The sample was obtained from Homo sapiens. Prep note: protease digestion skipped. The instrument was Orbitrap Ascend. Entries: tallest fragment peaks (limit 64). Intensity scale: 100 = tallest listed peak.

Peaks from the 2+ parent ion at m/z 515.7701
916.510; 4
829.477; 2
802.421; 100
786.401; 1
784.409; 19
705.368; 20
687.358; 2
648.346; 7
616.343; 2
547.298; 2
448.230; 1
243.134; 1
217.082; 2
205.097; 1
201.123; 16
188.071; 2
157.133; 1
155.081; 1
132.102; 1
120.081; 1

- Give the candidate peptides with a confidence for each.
  DIPGTVRSW
How sure: confident, 99%

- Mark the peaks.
  - 155.081: int(PG)
- 201.123: a(2)
- 205.097: y(1)
- 448.230: y(3)
- 547.298: y(4)
- 648.346: y(5)
- 687.358: y(6)-H2O
- 705.368: y(6)
- 784.409: y(7)-H2O
- 802.421: y(7)

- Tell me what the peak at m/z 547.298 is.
  m/z 547.298 is labelled y(4), which refers to the last 4 residues (VRSW), charge 1+.

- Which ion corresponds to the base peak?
  You are looking at y(7) at m/z 802.421, which corresponds to the last 7 residues (PGTVRSW), charge 1+.

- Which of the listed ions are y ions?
  y1, y3, y4, y5, y6 and y7.

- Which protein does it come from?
  Intermembrane lipid transfer protein VPS13B (VPS13B, Q7Z7G8), residues 1095 to 1103.